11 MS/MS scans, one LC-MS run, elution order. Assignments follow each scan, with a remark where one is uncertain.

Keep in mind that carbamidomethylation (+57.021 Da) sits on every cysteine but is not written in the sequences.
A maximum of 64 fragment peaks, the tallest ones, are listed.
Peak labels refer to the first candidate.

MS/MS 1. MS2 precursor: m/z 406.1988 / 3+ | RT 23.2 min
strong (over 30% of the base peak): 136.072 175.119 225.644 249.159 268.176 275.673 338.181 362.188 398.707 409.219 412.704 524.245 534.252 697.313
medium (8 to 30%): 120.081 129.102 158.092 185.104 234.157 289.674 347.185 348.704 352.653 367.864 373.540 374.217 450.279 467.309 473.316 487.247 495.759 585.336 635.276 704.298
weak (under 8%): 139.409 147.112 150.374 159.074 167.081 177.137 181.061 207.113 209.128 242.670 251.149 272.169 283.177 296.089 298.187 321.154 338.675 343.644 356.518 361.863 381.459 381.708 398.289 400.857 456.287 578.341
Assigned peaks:
mz,ion
175.119,y1 +R
338.181,y2 +Y
409.219,y3 +A
524.245,y4 +D
398.289,b3 +KRL
158.092,y1-NH3
321.154,y2-NH3
635.276,y5-NH3
495.759,y8-H3PO4 2+
268.176,b2-NH3
467.309,b4-H3PO4
234.157,b4-H3PO4 2+
298.187,b5-H3PO4 2+
373.540,parent-H3PO4 3+
Top hit: KRLS[Phospho]QDAYR [near certain, 99%]
Bond coverage: 5 of 8

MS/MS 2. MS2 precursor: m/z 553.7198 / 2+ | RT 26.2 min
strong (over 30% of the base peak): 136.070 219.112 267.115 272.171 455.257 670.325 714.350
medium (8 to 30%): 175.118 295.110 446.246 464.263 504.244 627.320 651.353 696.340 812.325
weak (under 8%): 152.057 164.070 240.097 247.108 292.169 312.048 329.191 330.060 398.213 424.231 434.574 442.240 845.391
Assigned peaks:
mz,ion
175.118,y1 +R
272.171,y2 +P
812.325,y7
295.110,b2 +YM
442.240,y4-H3PO4
627.320,y6-H3PO4
714.350,y7-H3PO4
845.391,y8-H3PO4
267.115,a2
Top hit: YMSGQTS[Phospho]PR [very likely, 95%]
Bond coverage: 3 of 8; Protein's organism: Homo sapiens

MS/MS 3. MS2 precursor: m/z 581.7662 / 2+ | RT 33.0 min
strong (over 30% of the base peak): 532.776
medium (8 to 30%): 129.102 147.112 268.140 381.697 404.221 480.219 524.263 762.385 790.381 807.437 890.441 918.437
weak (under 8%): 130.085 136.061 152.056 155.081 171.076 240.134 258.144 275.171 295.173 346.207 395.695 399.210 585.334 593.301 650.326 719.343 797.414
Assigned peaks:
mz,ion
147.112,y1 +K
275.171,y2 +Q
346.207,y3 +A
268.140,b2 +[Gln->pyro-Glu]-QR
480.219,b4 +PD
593.301,b5 +L
650.326,b6 +G
129.102,y1-H2O
130.085,y1-NH3
258.144,y2-NH3
585.334,y6-H3PO4
797.414,y8-H3PO4
399.210,y8-H3PO4 2+
719.343,b7-H3PO4
790.381,b8-H3PO4
395.695,b8-H3PO4 2+
918.437,b9-H3PO4
532.776,parent-H3PO4 2+
Top hit: [Gln->pyro-Glu]-QRPDLGS[Phospho]AQK [near certain, 99%]
Bond coverage: 7 of 9; Protein's organism: Homo sapiens

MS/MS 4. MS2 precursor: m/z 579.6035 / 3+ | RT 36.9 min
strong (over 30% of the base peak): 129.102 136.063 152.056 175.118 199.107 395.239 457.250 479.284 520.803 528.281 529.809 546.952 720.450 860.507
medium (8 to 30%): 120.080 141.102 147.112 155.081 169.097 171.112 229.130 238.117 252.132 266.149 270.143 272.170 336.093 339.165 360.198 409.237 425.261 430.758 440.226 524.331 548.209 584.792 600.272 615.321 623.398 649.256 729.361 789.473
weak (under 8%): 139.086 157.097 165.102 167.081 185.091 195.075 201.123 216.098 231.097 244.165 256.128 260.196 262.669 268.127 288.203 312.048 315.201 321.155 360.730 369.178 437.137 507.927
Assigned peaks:
mz,ion
175.118,y1 +R
360.198,y3 +AN
457.250,y4 +P
229.130,y4 2+
615.321,y6 +SA
729.361,y7 +N
199.107,b2 +TP
440.226,y4-NH3
268.127,b3-H3PO4
369.178,b4-H3PO4
548.209,b5-H2O
649.256,b6-H2O
171.112,a2
238.117,int(SAP-H2O)
256.128,int(SAP)
Top hit: TPS[Phospho]TVTLNNNSAPANR [likely, 70%]; or TPST[Phospho]VTLNNNSAPANR [long shot, 15%]; or T[Phospho]PSTVTLNNNSAPANR [long shot, 5%]
Protein's organism: Homo sapiens

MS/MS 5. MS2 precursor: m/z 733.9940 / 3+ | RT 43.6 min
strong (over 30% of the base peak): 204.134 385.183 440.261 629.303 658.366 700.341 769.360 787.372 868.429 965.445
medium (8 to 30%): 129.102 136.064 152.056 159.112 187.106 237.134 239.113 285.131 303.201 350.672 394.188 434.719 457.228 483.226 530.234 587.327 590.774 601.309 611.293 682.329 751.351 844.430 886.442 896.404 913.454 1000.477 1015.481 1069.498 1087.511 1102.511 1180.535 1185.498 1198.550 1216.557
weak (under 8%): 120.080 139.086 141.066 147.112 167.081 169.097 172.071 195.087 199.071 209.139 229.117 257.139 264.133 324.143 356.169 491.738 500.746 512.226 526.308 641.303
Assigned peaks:
mz,ion
147.112,y1 +K
204.134,y2 +G
303.201,y3 +V
440.261,y4 +H
587.327,y5 +F
658.366,y6 +A
844.430,y8 +GE
1185.498,y11 +SSS[Phospho]
239.113,b2 +HT
530.234,b5 +FSG
629.303,b6 +V
700.341,b7 +A
350.672,b7 2+
787.372,b8 +S
394.188,b8 2+
886.442,b9 +V
1015.481,b10 +E
1102.511,b11 +S
129.102,y1-H2O
187.106,y2-NH3
913.454,y9-H3PO4
457.228,y9-H3PO4 2+
1000.477,y10-H3PO4
500.746,y10-H3PO4 2+
1087.511,y11-H3PO4
1216.557,y12-H3PO4
512.226,b5-H2O
611.293,b6-H2O
682.329,b7-H2O
769.360,b8-H2O
385.183,b8-H2O 2+
868.429,b9-H2O
434.719,b9-H2O 2+
601.309,a6
209.139,int(HV-CO)
229.117,int(VE)
237.134,int(HV)
356.169,int(AFH)
120.080,F immonium
Top hit: HTFSGVASVESSS[Phospho]GEAFHVGK [near certain, 98%]
Bond coverage: 15 of 20; Protein's organism: Bos taurus

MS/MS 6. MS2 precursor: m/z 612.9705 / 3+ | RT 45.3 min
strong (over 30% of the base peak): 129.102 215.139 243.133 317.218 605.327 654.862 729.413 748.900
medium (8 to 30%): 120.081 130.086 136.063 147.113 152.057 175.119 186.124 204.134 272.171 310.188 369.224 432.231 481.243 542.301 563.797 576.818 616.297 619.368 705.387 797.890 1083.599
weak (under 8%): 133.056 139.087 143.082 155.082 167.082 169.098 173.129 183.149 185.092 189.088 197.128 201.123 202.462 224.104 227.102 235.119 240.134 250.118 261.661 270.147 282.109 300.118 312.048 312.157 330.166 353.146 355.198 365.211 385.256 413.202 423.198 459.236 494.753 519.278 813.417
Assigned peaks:
mz,ion
147.113,y1 +K
204.134,y2 +G
317.218,y3 +L
519.278,y5 +SD
729.413,y7 +PL
365.211,y7 2+
1083.599,y10 +PEK
542.301,y10 2+
797.890,y15 2+
243.133,b2 +LE
330.166,b3 +S
129.102,y1-H2O
130.086,y1-NH3
186.124,y2-H2O
576.818,y11-H3PO4 2+
605.327,y12-H3PO4 2+
654.862,y13-H3PO4 2+
705.387,y14-H3PO4 2+
748.900,y15-H3PO4 2+
813.417,y16-H3PO4 2+
312.157,b3-H2O
413.202,b4-H2O
215.139,a2
173.129,int(TV-CO)
189.088,int(ST)
201.123,int(TV)
227.102,int(PE)
355.198,int(PEK)
Top hit: LESTVGS[Phospho]PEKPLSDLGK [near certain, 99%]
Bond coverage: 8 of 16; Protein's organism: Homo sapiens

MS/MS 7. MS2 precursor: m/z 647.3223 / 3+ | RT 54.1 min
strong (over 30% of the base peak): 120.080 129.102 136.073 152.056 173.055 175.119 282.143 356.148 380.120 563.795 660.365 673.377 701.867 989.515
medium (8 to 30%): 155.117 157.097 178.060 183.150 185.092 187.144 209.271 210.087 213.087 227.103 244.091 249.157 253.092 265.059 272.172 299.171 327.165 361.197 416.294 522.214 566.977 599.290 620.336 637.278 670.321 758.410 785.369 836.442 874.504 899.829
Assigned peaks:
mz,ion
175.119,y1 +R
416.294,y3 +IK
660.365,y5 +ED
874.504,y7 +TL
989.515,y8 +D
563.795,y9 2+ +H
620.336,y10 2+ +L
701.867,y11 2+ +Y
758.410,y12 2+ +L
327.165,b4-H3PO4
253.092,int(HD)
136.073,Y immonium
Top hit: SGS[Phospho]LLYLHDTLEDIKR [toss-up, 50%]; or S[Phospho]GSLLYLHDTLEDIKR [toss-up, 50%]
Protein's organism: Homo sapiens

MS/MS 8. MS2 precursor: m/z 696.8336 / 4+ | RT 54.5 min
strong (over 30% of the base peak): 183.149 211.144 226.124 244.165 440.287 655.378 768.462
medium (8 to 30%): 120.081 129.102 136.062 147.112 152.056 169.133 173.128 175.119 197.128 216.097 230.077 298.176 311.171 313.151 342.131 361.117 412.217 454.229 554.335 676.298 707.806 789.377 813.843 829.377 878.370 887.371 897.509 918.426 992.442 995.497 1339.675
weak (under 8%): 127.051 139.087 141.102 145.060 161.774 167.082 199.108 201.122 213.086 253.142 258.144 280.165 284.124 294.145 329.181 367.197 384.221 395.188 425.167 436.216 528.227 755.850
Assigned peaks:
mz,ion
147.112,y1 +K
244.165,y2 +P
440.287,y4 +PV
554.335,y5 +N
655.378,y6 +T
768.462,y7 +I
897.509,y8 +E
1339.675,y12
995.497,y18 2+
145.060,b2 +GS
829.377,b16 2+
129.102,y1-H2O
127.051,b2-H2O
280.165,int(PLS-H2O)
298.176,int(PLS)
311.171,int(NPV)
313.151,int(TNP)
329.181,int(ITN)
342.131,int(PDE)
367.197,int(PPAT)
412.217,int(TNPV)
120.081,F immonium
Top hit: GSVPLSSS[Phospho]PPATHFPDETEITNPVPK [toss-up, 45%]; or GSVPLS[Phospho]SSPPATHFPDETEITNPVPK [long shot, 20%]; or GS[Phospho]VPLSSSPPATHFPDETEITNPVPK [long shot, 15%]; or GSVPLSS[Phospho]SPPATHFPDETEITNPVPK [long shot, 10%]
Protein's organism: Homo sapiens

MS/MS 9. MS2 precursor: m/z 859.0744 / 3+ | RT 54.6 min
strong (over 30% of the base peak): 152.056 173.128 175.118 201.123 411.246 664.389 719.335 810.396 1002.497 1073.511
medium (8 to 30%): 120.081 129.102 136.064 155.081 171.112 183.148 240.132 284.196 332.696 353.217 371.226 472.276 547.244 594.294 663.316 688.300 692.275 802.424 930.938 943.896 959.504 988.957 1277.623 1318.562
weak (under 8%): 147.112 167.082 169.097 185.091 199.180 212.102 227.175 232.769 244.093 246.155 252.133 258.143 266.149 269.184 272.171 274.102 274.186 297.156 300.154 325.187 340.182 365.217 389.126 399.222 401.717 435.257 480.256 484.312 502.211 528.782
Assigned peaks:
mz,ion
175.118,y1 +R
274.186,y2 +V
411.246,y3 +H
664.389,y6 +PGV
332.696,y6 2+
1318.562,y12
688.300,y13 2+ +G
201.123,b2 +SL
371.226,b4 +LG
484.312,b5 +L
1277.623,y13-H3PO4
353.217,b4-H2O
173.128,a2
155.081,int(GP)
171.112,int(LG)
199.180,int(LL-CO)
227.175,int(LL)
274.102,int(SGE)
284.196,int(LLG)
300.154,int(GEL)
399.222,int(LGLD)
Top hit: SLLGLDSGELQSGPESSSS[Phospho]PGVHVR [toss-up, 45%]; or SLLGLDSGELQSGPESS[Phospho]SSPGVHVR [long shot, 15%]; or SLLGLDSGELQSGPES[Phospho]SSSPGVHVR [long shot, 15%]; or SLLGLDSGELQSGPESSS[Phospho]SPGVHVR [long shot, 10%]
Protein's organism: Homo sapiens

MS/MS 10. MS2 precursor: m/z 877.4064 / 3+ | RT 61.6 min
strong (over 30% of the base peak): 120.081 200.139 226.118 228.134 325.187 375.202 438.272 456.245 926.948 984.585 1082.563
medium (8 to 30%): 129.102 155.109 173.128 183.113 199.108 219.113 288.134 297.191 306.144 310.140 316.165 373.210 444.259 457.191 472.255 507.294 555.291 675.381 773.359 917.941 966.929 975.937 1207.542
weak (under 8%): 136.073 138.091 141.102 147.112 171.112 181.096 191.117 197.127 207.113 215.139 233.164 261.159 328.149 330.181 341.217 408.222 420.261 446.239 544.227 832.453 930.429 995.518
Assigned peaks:
mz,ion
147.112,y1 +K
373.210,y3 +PE
930.429,y7
1207.542,y9 +NY
975.937,y16 2+
228.134,b2 +NL
375.202,b3 +F
446.239,b4 +A
129.102,y1-H2O
456.245,y4-H3PO4
832.453,y7-H3PO4
995.518,y8-H3PO4
926.948,y16-H3PO4 2+
966.929,y16-H2O 2+
200.139,a2
171.112,int(PT-CO)
181.096,int(PT-H2O)
191.117,int(FA-CO)
199.108,int(PT)
219.113,int(FA)
233.164,int(LF-CO)
261.159,int(LF)
288.134,int(FAS-H2O)
306.144,int(FAS)
310.140,int(PTE-H2O)
328.149,int(PTE)
457.191,int(PTEE)
544.227,int(PTEES)
120.081,F immonium
136.073,Y immonium
Top hit: NLFASFPTEESSINYTFKT[Phospho]PEK [very likely, 90%]
Bond coverage: 8 of 21; Protein's organism: Homo sapiens

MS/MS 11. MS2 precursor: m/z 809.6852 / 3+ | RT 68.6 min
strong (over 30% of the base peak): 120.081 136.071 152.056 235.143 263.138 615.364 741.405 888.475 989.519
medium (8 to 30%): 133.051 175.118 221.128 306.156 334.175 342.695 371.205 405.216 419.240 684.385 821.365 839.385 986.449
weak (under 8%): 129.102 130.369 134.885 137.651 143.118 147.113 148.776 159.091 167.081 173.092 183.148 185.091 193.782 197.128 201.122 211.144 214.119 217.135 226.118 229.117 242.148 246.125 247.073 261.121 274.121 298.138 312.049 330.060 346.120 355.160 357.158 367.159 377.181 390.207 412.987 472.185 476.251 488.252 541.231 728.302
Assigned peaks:
mz,ion
175.118,y1 +R
306.156,y2 +M
419.240,y3 +L
615.364,y5 +PV
839.385,y7 +GS[Phospho]
986.449,y8 +F
263.138,b2 +VY
334.175,b3 +A
405.216,b4 +A
476.251,b5 +A
821.365,b8 +TED
684.385,y6-H3PO4
342.695,y6-H3PO4 2+
741.405,y7-H3PO4
371.205,y7-H3PO4 2+
888.475,y8-H3PO4
989.519,y9-H3PO4
235.143,a2
173.092,int(AT)
197.128,int(PV)
214.119,int(AAA)
246.125,int(CL-CO)
247.073,int(DM)
274.121,int(CL)
377.181,int(YAAA)
120.081,F immonium
Top hit: VYAAATEDMDCLTFGS[Phospho]PVLMR [near certain, 99%]
Bond coverage: 11 of 20; Protein's organism: Homo sapiens

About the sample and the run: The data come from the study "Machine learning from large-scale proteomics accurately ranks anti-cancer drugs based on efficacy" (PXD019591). Sample organism: Homo sapiens. Proteomic and phosphoproteomic profiling of a panel of AML, esophageal and hepatocellular carcinoma cell lines, each grown in three independent cultures, to train a machine learning model that ranks anti-cancer drugs by efficacy. Runs are basal profiles without drug treatment. Experimental condition: material: cancer cell line. For digestion, trypsin was used. Tandem mass spectra were obtained on Q Exactive Plus.